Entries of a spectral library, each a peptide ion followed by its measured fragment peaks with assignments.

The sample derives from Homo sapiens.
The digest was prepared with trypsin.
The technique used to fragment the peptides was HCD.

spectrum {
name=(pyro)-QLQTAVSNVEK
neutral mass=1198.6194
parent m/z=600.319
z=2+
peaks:
> 110.072 ... 211
> 120.081 ... 384
> 127.087 ... 425
> 129.066 ... 88
> 129.103 ... 493 "y1-H2O"
> 130.087 ... 270 "y1-NH3"
> 131.082 ... 85
> 136.076 ... 325
> 141.066 ... 34
> 147.076 ... 32
> 147.113 ... 547 "y1"
> 155.082 ... 295 "internal TA-H2O"
> 157.097 ... 31
> 159.077 ... 105
> 169.098 ... 36
> 169.134 ... 37
> 171.113 ... 37 "internal AV"
> 173.093 ... 73 "internal TA"
> 175.120 ... 146
> 183.113 ... 42
> 183.150 ... 46
> 185.093 ... 102
> 197.129 ... 422 "a2"
> 198.088 ... 110
> 201.124 ... 258 "internal VE-CO"
> 202.083 ... 172 "internal SN"
> 207.114 ... 38 "b2-H2O"
> 212.103 ... 212 "internal QT-H2O"
> 213.088 ... 164
> 214.119 ... 47 "internal NV"
> 219.149 ... 95
> 223.108 ... 41
> 225.124 ... 295 "b2"
> 229.119 ... 33 "internal VE"
> 230.114 ... 77 "internal QT"
> 230.150 ... 36
> 240.098 ... 82
> 240.135 ... 36
> 242.150 ... 175 "internal LQ"
> 243.133 ... 48
> 244.166 ... 211
> 246.182 ... 37
> 248.160 ... 152
> 255.019 ... 40
> 255.144 ... 48
> 258.145 ... 235 "y2-H2O"
> 266.116 ... 31
> 274.015 ... 40
> 276.156 ... 259 "y2"
> 283.141 ... 34 "internal QTA-H2O"
> 284.010 ... 123
> 285.133 ... 72
> 288.203 ... 284
> 301.152 ... 155 "internal QTA"
> 315.041 ... 236
> 325.188 ... 46 "a3"
> 343.209 ... 105
> 344.127 ... 132
> 353.183 ... 621 "b3"
> 357.248 ... 155
> 371.140 ... 33
> 375.224 ... 107 "y3"
> 400.221 ... 41 "internal QTAV"
> 410.205 ... 128
> 430.194 ... 102 "internal SNVE"
> 436.220 ... 915 "b4-H2O"
> 454.229 ... 289 "b4"
> 454.981 ... 31
> 455.969 ... 37
> 471.257 ... 32 "y4-H2O"
> 471.988 ... 111
> 474.327 ... 35
> 477.239 ... 44
> 479.264 ... 87
> 489.270 ... 143 "y4"
> 496.994 ... 193
> 497.974 ... 34
> 507.257 ... 475 "b5-H2O"
> 507.975 ... 38
> 521.001 ... 35
> 525.269 ... 102 "b5"
> 545.272 ... 79
> 572.305 ... 32
> 576.300 ... 999 "y5"
> 639.367 ... 32
> 658.348 ... 33 "y6-NH3"
> 675.370 ... 777 "y6"
> 690.410 ... 141
> 708.330 ... 46
> 746.406 ... 411 "y7"
> 756.310 ... 32
> 789.472 ... 46
> 792.360 ... 34
> 847.455 ... 456 "y8"
> 886.526 ... 770
> 940.443 ... 89
> 952.494 ... 40
> 958.492 ... 36 "y9-NH3"
> 983.586 ... 46
> 1072.540 ... 41
}
P(correct): 99%

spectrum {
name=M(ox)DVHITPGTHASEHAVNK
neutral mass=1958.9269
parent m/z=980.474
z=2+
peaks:
> 110.072 ... 412 "imm(H)"
> 128.744 ... 31
> 129.949 ... 28
> 141.683 ... 30
> 146.172 ... 35
> 172.578 ... 38
> 191.484 ... 36
> 195.252 ... 34
> 206.600 ... 39
> 207.917 ... 36
> 213.185 ... 40
> 215.777 ... 42
> 223.155 ... 60 "internal HI-CO"
> 237.135 ... 107 "internal VH"
> 251.151 ... 92 "internal HI"
> 261.157 ... 229 "y2"
> 263.070 ... 190 "b2"
> 350.221 ... 69 "internal VHI"
> 360.225 ... 169 "y3"
> 362.139 ... 198 "b3"
> 431.263 ... 188 "y4"
> 435.201 ... 323 "b4-CH4SO"
> 471.202 ... 208 "a4"
> 499.198 ... 863 "b4"
> 501.196 ... 53
> 513.334 ... 70
> 514.346 ... 82
> 548.287 ... 298 "b5-CH4SO"
> 568.324 ... 220 "y5"
> 584.289 ... 247 "a5"
> 607.368 ... 58
> 612.282 ... 611 "b5"
> 649.337 ... 177 "b6-CH4SO"
> 681.443 ... 102
> 682.435 ... 87
> 695.331 ... 189
> 713.330 ... 599 "b6"
> 753.467 ... 106
> 784.400 ... 185 "y7"
> 801.366 ... 70
> 834.528 ... 99
> 849.439 ... 96 "y16++"
> 850.394 ... 101 "b16++"
> 907.429 ... 72 "b17++"
> 948.481 ... 229 "parent-CH4SO++"
> 949.484 ... 281
> 971.982 ... 68
> 1105.539 ... 68
> 1150.563 ... 115 "y11"
> 1230.599 ... 173 "y12-NH3"
> 1247.615 ... 999 "y12"
> 1304.629 ... 65
> 1330.663 ... 81 "y13-H2O"
> 1348.660 ... 735 "y13"
> 1461.771 ... 272
> 1599.795 ... 71
}
P(correct): 99%

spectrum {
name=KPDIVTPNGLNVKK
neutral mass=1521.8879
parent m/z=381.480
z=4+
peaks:
> 110.072 ... 221
> 115.087 ... 42
> 120.081 ... 41
> 127.087 ... 41
> 129.094 ... 42
> 129.103 ... 876 "y1-H2O"
> 130.066 ... 54
> 130.087 ... 191 "y1-NH3"
> 136.076 ... 729
> 147.114 ... 335 "y1"
> 157.062 ... 43
> 167.082 ... 68
> 171.114 ... 41
> 173.129 ... 140
> 175.120 ... 134
> 183.114 ... 148
> 185.166 ... 47
> 187.108 ... 152
> 199.108 ... 48
> 201.124 ... 179
> 207.114 ... 255
> 208.653 ... 165
> 212.104 ... 160
> 213.087 ... 261
> 225.172 ... 44
> 226.156 ... 153 "b2"
> 228.172 ... 48
> 229.120 ... 46
> 244.167 ... 64
> 251.152 ... 44
> 265.118 ... 220
> 266.164 ... 45
> 269.125 ... 42 "internal PNG"
> 275.210 ... 240 "y2"
> 284.172 ... 57
> 285.158 ... 115 "internal NGL"
> 288.205 ... 65
> 289.171 ... 42
> 290.513 ... 332 "y8+++"
> 290.843 ... 195
> 293.115 ... 152
> 305.993 ... 570
> 319.182 ... 45 "b6-NH3++"
> 321.684 ... 44
> 323.172 ... 125 "b3-H2O"
> 326.173 ... 311 "internal PDI"
> 329.718 ... 68 "y6++"
> 333.194 ... 40
> 337.189 ... 56
> 341.184 ... 122 "b3"
> 361.201 ... 56
> 369.714 ... 40
> 374.278 ... 118 "y3"
> 378.225 ... 109 "y7-NH3++"
> 384.227 ... 60 "internal GLNV"
> 386.739 ... 157 "y7++"
> 387.236 ... 121
> 397.250 ... 47
> 409.565 ... 167
> 409.900 ... 204
> 416.300 ... 190
> 425.242 ... 239 "internal PDIV"
> 426.270 ... 171 "a4"
> 426.756 ... 243 "y8-NH3++"
> 435.266 ... 755 "y8++"
> 440.254 ... 45
> 452.252 ... 168
> 454.268 ... 999 "b4"
> 457.921 ... 49
> 470.255 ... 107
> 476.785 ... 39 "y9-H2O++"
> 477.280 ... 41 "y9-NH3++"
> 477.775 ... 41
> 478.205 ... 101
> 479.225 ... 58
> 485.789 ... 172 "y9++"
> 488.321 ... 159 "y4"
> 494.281 ... 44
> 508.793 ... 213
> 512.283 ... 46
> 525.345 ... 167 "a5"
> 533.294 ... 51
> 546.277 ... 67
> 550.303 ... 42
> 553.256 ... 53
> 553.338 ... 999 "b5"
> 558.325 ... 220
> 563.257 ... 39
> 567.323 ... 64
> 595.318 ... 44
> 613.842 ... 66
> 622.852 ... 130
> 633.307 ... 191
> 654.386 ... 121 "b6"
> 658.427 ... 423 "y6"
> 755.450 ... 65 "y7-NH3"
> 772.471 ... 396 "y7"
> 773.462 ... 287
> 775.398 ... 181
> 904.488 ... 46 "b9-H2O"
}
P(correct): 99%

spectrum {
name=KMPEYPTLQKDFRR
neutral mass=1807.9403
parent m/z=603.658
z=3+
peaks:
> 129.103 ... 435
> 136.077 ... 13 "imm(Y)"
> 147.114 ... 20
> 167.119 ... 34
> 175.120 ... 64 "y1"
> 184.145 ... 17
> 199.110 ... 54 "internal PT"
> 199.182 ... 360
> 215.123 ... 39
> 225.107 ... 44
> 227.104 ... 101 "internal PE"
> 227.177 ... 144
> 239.650 ... 28 "y3++"
> 242.134 ... 19 "b2-H2O"
> 243.117 ... 16 "b2-NH3"
> 248.163 ... 14
> 260.145 ... 55 "b2"
> 294.183 ... 12
> 327.204 ... 11
> 328.228 ... 20
> 345.216 ... 182
> 348.125 ... 15
> 358.145 ... 10 "internal MPE"
> 390.169 ... 39 "internal PEY"
> 394.208 ... 28
> 408.206 ... 14
> 450.750 ... 124
> 460.241 ... 45
> 461.256 ... 12
> 478.292 ... 57 "y3"
> 478.728 ... 11
> 511.271 ... 11
> 517.280 ... 155 "y12+++"
> 556.284 ... 29
> 572.328 ... 25
> 580.835 ... 152 "y9++"
> 591.286 ... 51
> 593.322 ... 17 "y4"
> 597.985 ... 16 "parent-NH3+++"
> 653.857 ... 33 "y10-NH3++"
> 662.367 ... 238 "y10++"
> 692.334 ... 644
> 717.881 ... 13 "y11-H2O++"
> 718.380 ... 20 "y11-NH3++"
> 726.889 ... 90 "y11++"
> 745.402 ... 11
> 766.411 ... 48 "y12-H2O++"
> 766.905 ... 82 "y12-NH3++"
> 775.416 ... 999 "y12++"
> 787.409 ... 26
> 788.428 ... 14
> 805.418 ... 93
> 831.932 ... 12 "y13-H2O++"
> 832.435 ... 27
> 832.927 ... 15
> 840.937 ... 150 "y13++"
> 845.930 ... 11
> 918.504 ... 63
> 1072.543 ... 24
> 1143.638 ... 22 "y9-NH3"
> 1161.668 ... 10
> 1375.714 ... 19
}
P(correct): 99%

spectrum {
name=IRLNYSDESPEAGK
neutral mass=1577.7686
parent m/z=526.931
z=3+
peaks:
> 110.072 ... 49
> 119.049 ... 36
> 120.081 ... 156
> 126.091 ... 38
> 129.103 ... 254 "y1-H2O"
> 136.067 ... 37
> 136.076 ... 605 "imm(Y)"
> 147.113 ... 62 "y1"
> 186.125 ... 34 "y2-H2O"
> 199.073 ... 33 "internal ES-H2O"
> 199.108 ... 47 "internal PE-CO"
> 199.181 ... 72
> 203.066 ... 64 "internal SD"
> 204.135 ... 82 "y2"
> 208.046 ... 60
> 208.064 ... 999
> 210.080 ... 160
> 213.992 ... 293
> 217.082 ... 87 "internal ES"
> 221.128 ... 81
> 227.103 ... 169 "internal PE"
> 232.003 ... 196
> 232.062 ... 46
> 237.136 ... 46
> 241.004 ... 75
> 241.998 ... 80
> 244.093 ... 42
> 244.999 ... 34
> 245.077 ... 152 "internal DE"
> 251.137 ... 186 "y5++"
> 253.166 ... 206 "b2-NH3"
> 255.020 ... 321
> 255.991 ... 141
> 256.999 ... 57
> 270.193 ... 49 "b2"
> 273.029 ... 157
> 275.171 ... 432 "y3"
> 283.015 ... 38
> 284.010 ... 225
> 289.025 ... 59
> 298.140 ... 200 "internal PEA"
> 301.187 ... 135
> 308.974 ... 39
> 314.099 ... 41 "internal SDE-H2O"
> 314.135 ... 49 "internal ESP"
> 314.171 ... 45
> 316.699 ... 336
> 332.107 ... 38 "internal SDE"
> 351.336 ... 36
> 351.701 ... 52
> 355.163 ... 51 "internal PEAG"
> 385.174 ... 48 "internal SPEA"
> 386.202 ... 74 "y4-H2O"
> 404.215 ... 72 "y4"
> 414.199 ... 45
> 422.035 ... 51
> 423.068 ... 241
> 429.983 ... 38
> 437.717 ... 48
> 453.975 ... 166
> 455.968 ... 325
> 465.961 ... 177
> 466.939 ... 40
> 468.977 ... 232
> 469.327 ... 66 "a4"
> 477.979 ... 46
> 478.975 ... 72
> 479.969 ... 74
> 480.964 ... 189
> 483.255 ... 39 "y5-H2O"
> 495.986 ... 56
> 496.997 ... 258
> 497.320 ... 830 "b4"
> 497.980 ... 40
> 501.268 ... 998 "y5"
> 507.976 ... 253
> 539.331 ... 62
> 588.300 ... 567 "y6"
> 624.335 ... 50
> 632.388 ... 358 "a5"
> 660.386 ... 605 "b5"
> 675.379 ... 145
> 675.880 ... 231
> 699.337 ... 147 "y7-H2O"
> 717.346 ... 288 "y7"
> 719.415 ... 66
> 729.411 ... 56 "b6-H2O"
> 746.452 ... 45
> 747.412 ... 212 "b6"
> 832.366 ... 507 "y8"
> 853.453 ... 58
> 862.442 ... 544 "b7"
> 874.431 ... 145
> 902.406 ... 53
> 919.400 ... 67 "y9"
> 975.460 ... 52
> 991.478 ... 178 "b8"
> 1043.685 ... 46
> 1592.322 ... 50
> 1595.052 ... 53
}
P(correct): 99%

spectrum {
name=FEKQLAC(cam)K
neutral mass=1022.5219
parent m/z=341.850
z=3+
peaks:
> 101.072 ... 29 "imm(Q)"
> 102.056 ... 35 "imm(E)"
> 103.055 ... 61
> 110.072 ... 54
> 115.088 ... 16
> 116.017 ... 21
> 120.082 ... 999 "imm(F)"
> 129.066 ... 13
> 129.103 ... 430 "y1-H2O"
> 130.087 ... 86 "y1-NH3"
> 133.044 ... 64 "imm(C(cam))"
> 136.077 ... 42
> 143.119 ... 37
> 147.114 ... 125 "y1"
> 157.135 ... 14
> 175.120 ... 45
> 186.093 ... 19
> 187.146 ... 12
> 195.077 ... 22
> 195.114 ... 28
> 197.130 ... 17
> 197.166 ... 20
> 201.124 ... 15
> 204.083 ... 12 "internal AC(cam)-CO"
> 213.089 ... 22
> 215.049 ... 24
> 222.125 ... 50
> 226.121 ... 15
> 232.077 ... 39 "internal AC(cam)"
> 240.135 ... 127
> 249.124 ... 61 "a2"
> 253.144 ... 16
> 257.162 ... 12 "internal KQ"
> 277.120 ... 32 "b2"
> 289.135 ... 33 "y2-H2O"
> 290.118 ... 27 "y2-NH3"
> 291.142 ... 17
> 301.168 ... 23
> 307.145 ... 166 "y2"
> 309.686 ... 32
> 313.189 ... 14 "internal QLA"
> 350.186 ... 17
> 351.169 ... 15
> 356.696 ... 32
> 365.701 ... 17 "y6-NH3++"
> 368.195 ... 19 "internal EKQ-H2O"
> 374.215 ... 35 "y6++"
> 378.183 ... 176 "y3"
> 386.205 ... 16 "internal EKQ"
> 405.215 ... 14 "b3"
> 421.218 ... 91
> 429.731 ... 114 "y7-H2O++"
> 430.226 ... 60 "y7-NH3++"
> 438.736 ... 39 "y7++"
> 454.275 ... 16
> 491.267 ... 95 "y4"
> 533.274 ... 46 "b4"
> 601.318 ... 24
> 602.300 ... 108 "y5-NH3"
> 619.327 ... 46 "y5"
}
P(correct): 99%